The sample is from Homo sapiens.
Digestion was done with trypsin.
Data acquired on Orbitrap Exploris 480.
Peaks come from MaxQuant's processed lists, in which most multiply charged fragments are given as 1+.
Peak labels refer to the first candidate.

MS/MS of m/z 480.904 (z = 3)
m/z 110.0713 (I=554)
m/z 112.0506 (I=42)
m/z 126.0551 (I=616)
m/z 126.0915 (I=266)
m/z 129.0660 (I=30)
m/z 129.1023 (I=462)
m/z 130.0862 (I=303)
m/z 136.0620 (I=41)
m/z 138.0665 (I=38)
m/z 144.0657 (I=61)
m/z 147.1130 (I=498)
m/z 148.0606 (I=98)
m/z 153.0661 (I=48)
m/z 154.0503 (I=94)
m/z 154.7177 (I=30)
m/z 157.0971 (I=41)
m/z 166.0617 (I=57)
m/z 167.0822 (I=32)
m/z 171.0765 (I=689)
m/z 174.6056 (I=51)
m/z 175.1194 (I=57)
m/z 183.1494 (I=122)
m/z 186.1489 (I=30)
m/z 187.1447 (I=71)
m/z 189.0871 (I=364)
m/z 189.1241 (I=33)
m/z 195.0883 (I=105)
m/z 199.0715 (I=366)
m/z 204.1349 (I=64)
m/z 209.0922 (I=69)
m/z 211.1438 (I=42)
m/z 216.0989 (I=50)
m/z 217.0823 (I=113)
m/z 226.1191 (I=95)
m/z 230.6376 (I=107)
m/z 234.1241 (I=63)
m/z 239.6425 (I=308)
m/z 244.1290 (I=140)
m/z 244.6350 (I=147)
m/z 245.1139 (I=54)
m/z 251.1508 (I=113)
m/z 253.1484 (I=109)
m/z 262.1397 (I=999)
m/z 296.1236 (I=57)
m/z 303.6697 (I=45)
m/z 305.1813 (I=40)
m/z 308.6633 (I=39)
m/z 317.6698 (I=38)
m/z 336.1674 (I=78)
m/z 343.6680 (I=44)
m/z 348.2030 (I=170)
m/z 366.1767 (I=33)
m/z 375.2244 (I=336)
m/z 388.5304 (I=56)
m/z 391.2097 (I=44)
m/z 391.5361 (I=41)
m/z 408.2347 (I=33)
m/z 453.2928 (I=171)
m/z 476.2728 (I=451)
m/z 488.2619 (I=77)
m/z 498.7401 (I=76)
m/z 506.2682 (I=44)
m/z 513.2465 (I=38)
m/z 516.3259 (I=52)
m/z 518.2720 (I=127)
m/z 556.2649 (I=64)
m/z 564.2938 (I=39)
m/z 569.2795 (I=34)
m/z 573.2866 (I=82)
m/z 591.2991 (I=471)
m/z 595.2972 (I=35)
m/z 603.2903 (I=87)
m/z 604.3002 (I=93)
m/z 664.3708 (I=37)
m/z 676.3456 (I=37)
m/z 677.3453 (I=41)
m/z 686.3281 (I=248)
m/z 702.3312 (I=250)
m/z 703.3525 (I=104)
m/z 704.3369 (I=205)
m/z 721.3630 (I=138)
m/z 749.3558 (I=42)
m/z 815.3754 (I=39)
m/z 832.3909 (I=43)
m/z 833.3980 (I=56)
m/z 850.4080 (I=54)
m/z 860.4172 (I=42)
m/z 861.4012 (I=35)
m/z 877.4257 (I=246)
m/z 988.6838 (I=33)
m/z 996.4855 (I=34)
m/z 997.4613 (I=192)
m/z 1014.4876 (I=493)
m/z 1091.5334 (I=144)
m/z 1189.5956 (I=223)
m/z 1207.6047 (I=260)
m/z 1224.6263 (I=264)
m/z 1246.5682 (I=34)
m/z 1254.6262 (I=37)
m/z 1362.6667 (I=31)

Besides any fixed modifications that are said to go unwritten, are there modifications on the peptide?
Yes, this peptide carries deamidation on N9 and deamidation on N12.

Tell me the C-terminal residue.
K = lysine.

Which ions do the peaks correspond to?
y1 147.1130 | y2 262.1397 | y3 375.2244 | y4 476.2728 | y5 591.2991 | y8 877.4257 | y9 1014.4876 | y10^2 564.2938 | y11 1224.6263 | b2 217.0823 | b8 850.4080 | y1-18 129.1023 | y1-17 130.0862 | y2-18 244.1290 | y2-17 245.1139 | y5-18 573.2866 | y6-17 702.3312 | y9-18 996.4855 | y9-17 997.4613 | y9-18^2 498.7401 | y11-17 1207.6047 | y11-17^2 604.3002 | b2-18 199.0715 | b3-18 296.1236 | b6-18 603.2903 | b7-18 704.3369 | b8-18 832.3909 | a2 189.0871 | int(PL-28) 183.1494 | int(HG) 195.0883 | int(PL) 211.1438 | int(LH) 251.1508 | int(PLH) 348.2030 | immonium H 110.0713

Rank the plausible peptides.
* ESPLHGTQN(deam)TIN(deam)K | 99%